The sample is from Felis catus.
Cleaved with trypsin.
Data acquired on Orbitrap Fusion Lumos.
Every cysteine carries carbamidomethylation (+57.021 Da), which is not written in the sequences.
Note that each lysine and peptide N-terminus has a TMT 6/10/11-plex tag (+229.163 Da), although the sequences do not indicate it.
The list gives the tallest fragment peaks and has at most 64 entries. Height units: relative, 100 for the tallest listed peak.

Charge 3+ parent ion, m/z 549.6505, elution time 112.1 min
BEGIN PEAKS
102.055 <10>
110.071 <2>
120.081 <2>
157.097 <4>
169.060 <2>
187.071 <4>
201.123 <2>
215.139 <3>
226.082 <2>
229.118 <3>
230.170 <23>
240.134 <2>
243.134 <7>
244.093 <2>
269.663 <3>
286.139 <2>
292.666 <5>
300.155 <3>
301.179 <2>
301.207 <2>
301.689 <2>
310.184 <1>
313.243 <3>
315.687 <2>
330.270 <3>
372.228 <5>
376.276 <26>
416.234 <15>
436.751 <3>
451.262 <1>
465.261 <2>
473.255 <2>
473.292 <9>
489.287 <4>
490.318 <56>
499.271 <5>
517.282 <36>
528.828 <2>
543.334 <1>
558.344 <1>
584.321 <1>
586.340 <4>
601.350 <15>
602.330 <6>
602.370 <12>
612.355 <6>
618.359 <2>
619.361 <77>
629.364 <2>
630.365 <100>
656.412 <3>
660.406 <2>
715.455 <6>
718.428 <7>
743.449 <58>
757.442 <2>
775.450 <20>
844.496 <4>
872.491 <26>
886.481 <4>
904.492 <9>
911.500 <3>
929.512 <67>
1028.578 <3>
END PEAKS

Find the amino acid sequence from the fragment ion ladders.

The precursor is at m/z 549.6505, its charge is 3+, and its neutral mass is 1645.930 Da.

Reading from the C-terminal end, the y series starts at water plus a proton (19.018):
y1 376.276: +357.258 = K(+229.16)
y2 490.318: +114.042 = N
y3 619.361: +129.043 = E
y4 718.428: +99.067 = V
y5 775.450: +57.022 = G
y6 904.492: +129.042 = E
The whole peptide (MH+) lies 742.44 above the last y ion, matching an open gap

With a proton (1.007) as the starting point, the b ladder from the N-terminus reads:
b1 301.207: +300.200 = A with the terminal +229.16
b2 416.234: +115.027 = D
b3 517.282: +101.048 = T
b4 630.365: +113.083 = L/I
b5 743.449: +113.084 = L/I
b6 872.491: +129.042 = E
b7 929.512: +57.021 = G
b8 1028.578: +99.066 = V
Gap between the last b ion and the whole peptide (MH+, less water): 600.35 = an open gap

The peptide in the match is ADTLLEGVENK, at 1645.929 Da by calculation. The masses do not tell L from I, so that choice is not read from the ladders.

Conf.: 99%
Fragment matches: y1 (376.276), y2 (490.318), y3 (619.361), y3^2 (310.184), y4 (718.428), y5 (775.450), y6 (904.492), b1 (301.207), b2 (416.234), b3 (517.282), b4 (630.365), b5 (743.449), b6 (872.491), b7 (929.512), b8 (1028.578), y2-17 (473.292), y3-18 (601.350), y3-17 (602.330), y3-18^2 (301.179), y5-18 (757.442), y6-18 (886.481), b3-18 (499.271), b4-18 (612.355), b7-18 (911.500), a3 (489.287), a4 (602.370), a5 (715.455), a6 (844.496), internal GV (157.097), internal EG-18 (169.060), internal EG (187.071), internal VE-28 (201.123), internal TL (215.139), internal EN-18 (226.082), internal VE (229.118), internal LE (243.134), internal EN (244.093), internal EGV (286.139), internal LEG (300.155), immonium E (102.055), intact tag (230.170)